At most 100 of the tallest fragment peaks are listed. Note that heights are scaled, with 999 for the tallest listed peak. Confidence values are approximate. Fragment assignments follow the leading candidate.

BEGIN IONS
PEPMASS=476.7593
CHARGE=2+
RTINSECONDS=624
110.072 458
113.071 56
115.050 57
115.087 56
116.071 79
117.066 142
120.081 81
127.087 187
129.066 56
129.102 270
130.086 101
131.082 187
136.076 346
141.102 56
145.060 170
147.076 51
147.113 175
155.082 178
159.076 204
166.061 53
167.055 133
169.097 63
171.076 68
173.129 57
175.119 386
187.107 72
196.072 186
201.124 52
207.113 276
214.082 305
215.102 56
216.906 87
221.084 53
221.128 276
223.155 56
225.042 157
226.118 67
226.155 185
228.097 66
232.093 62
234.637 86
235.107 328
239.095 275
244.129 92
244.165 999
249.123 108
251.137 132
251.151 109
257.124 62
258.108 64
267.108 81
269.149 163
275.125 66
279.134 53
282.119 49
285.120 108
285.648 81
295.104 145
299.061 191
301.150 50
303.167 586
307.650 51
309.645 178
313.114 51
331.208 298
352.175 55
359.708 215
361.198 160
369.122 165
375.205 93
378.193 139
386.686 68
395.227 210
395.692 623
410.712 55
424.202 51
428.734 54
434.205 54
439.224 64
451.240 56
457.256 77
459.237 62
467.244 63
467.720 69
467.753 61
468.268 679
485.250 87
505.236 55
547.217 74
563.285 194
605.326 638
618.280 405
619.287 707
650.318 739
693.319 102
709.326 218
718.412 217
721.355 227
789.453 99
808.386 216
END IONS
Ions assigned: 468.27: y_4, 605.33: y_5, 303.17: y_5^2, 110.07: imm H, 175.12: y_1, 136.08: imm Y, 235.11: b_2, 331.21: y_3, 207.11: a_2, 718.41: y_6, 359.71: y_6^2, 395.23: y_7^2, 789.45: y_7, 485.25: b_4, 234.64: y_4^2, 457.26: a_4, 467.24: b_4-H2O, 467.75: parent-H2O^2, 451.24: y_4-NH3
Hits:
  YAIHHGVR - high, 99%
Modifications: none | Formula: C43H65N15O10 | Mass error: +0.2 ppm | Explained intensity: 30% | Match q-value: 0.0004 | Protein: Heat shock protein (A0A0F7SVV0) | Location: 376-383 | Taxon: Phaffia rhodozyma

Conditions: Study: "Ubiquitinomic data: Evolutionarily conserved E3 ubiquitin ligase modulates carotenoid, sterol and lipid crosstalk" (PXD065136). Organism of origin: Phaffia rhodozyma. The sample: strain: CBS 6938; genotype: wild type; material: cells; time: 12 h culture; extract: K-ε-GG ubiquitin remnant peptide enrichment. Proteins were subjected to digestion with trypsin. Acquisition: HCD on Q Exactive HF-X.